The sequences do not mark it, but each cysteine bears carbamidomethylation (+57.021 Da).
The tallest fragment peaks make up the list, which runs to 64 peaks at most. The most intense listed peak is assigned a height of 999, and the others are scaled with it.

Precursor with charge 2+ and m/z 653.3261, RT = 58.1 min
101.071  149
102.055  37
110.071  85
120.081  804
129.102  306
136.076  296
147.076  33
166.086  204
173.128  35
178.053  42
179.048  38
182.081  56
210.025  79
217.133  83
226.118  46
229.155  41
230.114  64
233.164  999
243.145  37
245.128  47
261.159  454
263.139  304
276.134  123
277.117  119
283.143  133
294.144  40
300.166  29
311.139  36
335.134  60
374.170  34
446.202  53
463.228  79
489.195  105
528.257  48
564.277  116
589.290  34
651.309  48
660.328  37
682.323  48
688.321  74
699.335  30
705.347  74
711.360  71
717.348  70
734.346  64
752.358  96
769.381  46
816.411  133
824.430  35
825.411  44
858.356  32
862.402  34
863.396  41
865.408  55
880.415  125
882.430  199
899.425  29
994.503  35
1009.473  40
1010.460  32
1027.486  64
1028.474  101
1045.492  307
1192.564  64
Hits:
- IFYGNKTSTQF (confidence 99%)
Modifications: none | Chemical formula: C61H88N14O18 | Share of listed intensity explained: 63% | Backbone bonds with an ion: 8 of 10 | Source protein: AP-2 complex subunit alpha-2 (AP2A2, O94973) | Position in protein: 740-750 | Species: Homo sapiens | Order taken from the database: K6-T7, S8-T9
Assigned peaks: 233.164 -> a2 | 120.081 -> immonium F | 261.159 -> b2 | 1045.492 -> y9 | 136.076 -> immonium Y | 166.086 -> y1 | 882.430 -> y8 | 101.071 -> immonium Q | 283.143 -> int. FY-CO | 276.134 -> y2-H2O | 277.117 -> y2-NH3 | 1028.474 -> y9-NH3 | 463.228 -> b4-H2O | 711.360 -> y6 | 1027.486 -> y9-H2O | 1192.564 -> y10 | 230.114 -> int. TQ | 335.134 -> int. YGN | 865.408 -> y8-NH3 | 825.411 -> y7 | 294.144 -> y2 | 243.145 -> int. NK | 311.139 -> int. FY | 824.430 -> b7 | 994.503 -> b9-H2O | 300.166 -> int. GNK

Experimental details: Species: Homo sapiens. Sample details: material: prefrontal cortex, sarkosyl-insoluble filament extract; clinical group: FTLD-TDP type C; extract: sarkosyl-insoluble, chymotrypsin digest; fraction: 3. Protein cleavage by chymotrypsin. Acquisition details: instrument Q Exactive Plus, fragmentation HCD.